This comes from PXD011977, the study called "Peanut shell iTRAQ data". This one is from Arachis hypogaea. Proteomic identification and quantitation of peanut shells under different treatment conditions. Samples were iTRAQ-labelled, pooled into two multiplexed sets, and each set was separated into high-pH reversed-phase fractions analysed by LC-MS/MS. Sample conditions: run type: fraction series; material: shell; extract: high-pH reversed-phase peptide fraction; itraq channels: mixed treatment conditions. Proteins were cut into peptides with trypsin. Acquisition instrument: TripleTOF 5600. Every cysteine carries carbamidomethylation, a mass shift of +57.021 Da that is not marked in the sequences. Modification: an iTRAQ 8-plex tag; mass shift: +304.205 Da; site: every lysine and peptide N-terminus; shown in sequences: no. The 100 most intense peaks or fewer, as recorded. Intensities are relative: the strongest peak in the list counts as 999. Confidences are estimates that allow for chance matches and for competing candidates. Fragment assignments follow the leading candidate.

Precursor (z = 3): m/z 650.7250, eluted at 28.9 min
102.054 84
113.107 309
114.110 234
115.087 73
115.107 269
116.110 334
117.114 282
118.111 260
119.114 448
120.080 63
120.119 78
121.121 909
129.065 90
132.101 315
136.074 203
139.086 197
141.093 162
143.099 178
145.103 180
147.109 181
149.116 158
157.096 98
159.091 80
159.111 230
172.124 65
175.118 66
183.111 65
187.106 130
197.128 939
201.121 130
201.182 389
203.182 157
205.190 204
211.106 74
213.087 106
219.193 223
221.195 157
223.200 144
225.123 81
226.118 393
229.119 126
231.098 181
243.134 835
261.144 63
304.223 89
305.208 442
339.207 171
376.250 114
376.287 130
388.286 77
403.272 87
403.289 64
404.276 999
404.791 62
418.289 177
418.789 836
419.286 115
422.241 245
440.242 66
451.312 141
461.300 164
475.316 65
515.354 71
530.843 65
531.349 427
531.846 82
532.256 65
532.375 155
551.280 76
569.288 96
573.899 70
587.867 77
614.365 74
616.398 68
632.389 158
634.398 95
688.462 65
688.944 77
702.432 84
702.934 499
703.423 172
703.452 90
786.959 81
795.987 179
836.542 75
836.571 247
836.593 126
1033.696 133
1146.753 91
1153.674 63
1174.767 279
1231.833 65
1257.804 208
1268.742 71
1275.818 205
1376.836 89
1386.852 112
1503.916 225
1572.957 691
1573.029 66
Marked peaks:
132.101 y1
261.144 y2
404.276 b1
836.571 b2
418.789 b2^2
531.349 b4^2
1174.767 b5
1275.818 b6
702.934 b7^2
1503.916 b8
795.987 b9^2
243.134 y2-18
1257.804 b6-18
1386.852 b7-18
1572.957 b9-18
376.287 a1
569.288 int. PQLTE
102.054 immonium E
113.107 reporter ion
114.110 reporter ion
115.107 reporter ion
116.110 reporter ion
117.114 reporter ion
118.111 reporter ion
119.114 reporter ion
120.119 reporter ion
121.121 reporter ion
531.846 b4^2 iso1
Candidate peptides:
- VKPQLTEVSVEI (very strong, 99%)
PTMs: only the fixed ones; Elemental formula: C74[13C]14H152N20[15N]2O26; Calculated monoisotopic mass: 1949.1659 Da; Share of listed intensity explained: 49%; Precursor neutral mass: 1949.153 Da; Residues whose order the peaks leave open: P3-Q4